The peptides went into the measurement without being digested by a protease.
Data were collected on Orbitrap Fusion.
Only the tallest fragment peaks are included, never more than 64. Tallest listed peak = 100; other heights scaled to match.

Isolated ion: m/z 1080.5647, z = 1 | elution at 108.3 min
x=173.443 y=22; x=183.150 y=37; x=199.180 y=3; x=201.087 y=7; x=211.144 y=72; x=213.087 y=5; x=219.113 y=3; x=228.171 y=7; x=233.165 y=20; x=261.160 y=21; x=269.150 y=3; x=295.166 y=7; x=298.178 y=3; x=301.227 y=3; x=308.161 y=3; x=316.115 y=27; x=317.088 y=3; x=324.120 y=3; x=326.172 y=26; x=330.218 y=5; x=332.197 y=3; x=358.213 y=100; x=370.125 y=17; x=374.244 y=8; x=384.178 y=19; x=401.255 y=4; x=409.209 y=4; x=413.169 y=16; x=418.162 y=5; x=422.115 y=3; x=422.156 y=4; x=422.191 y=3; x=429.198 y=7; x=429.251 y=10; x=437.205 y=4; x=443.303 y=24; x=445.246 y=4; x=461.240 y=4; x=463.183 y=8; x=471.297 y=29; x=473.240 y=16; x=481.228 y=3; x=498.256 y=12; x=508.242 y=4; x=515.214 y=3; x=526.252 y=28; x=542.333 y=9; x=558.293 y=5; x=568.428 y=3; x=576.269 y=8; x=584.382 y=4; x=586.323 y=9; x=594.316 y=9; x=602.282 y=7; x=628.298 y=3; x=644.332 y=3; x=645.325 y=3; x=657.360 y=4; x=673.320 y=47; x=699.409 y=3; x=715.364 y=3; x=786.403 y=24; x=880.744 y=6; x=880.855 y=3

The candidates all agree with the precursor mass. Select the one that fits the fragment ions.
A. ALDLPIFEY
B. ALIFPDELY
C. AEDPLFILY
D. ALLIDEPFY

Result: C, AEDPLFILY. b and y ions matched: 0 for A, 4 for B, 7 for C and 0 for D.

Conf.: 99%
What each peak is: 201.087 b2, 295.166 y2, 316.115 b3, 326.172 int DPL, 358.213 int PLF, 374.244 int LFI, 413.169 b4, 471.297 int PLFI, 473.240 int DPLF, 498.256 a5, 508.242 b5-H2O, 526.252 b5, 584.382 int PLFIL, 645.325 a6, 673.320 b6, 786.403 b7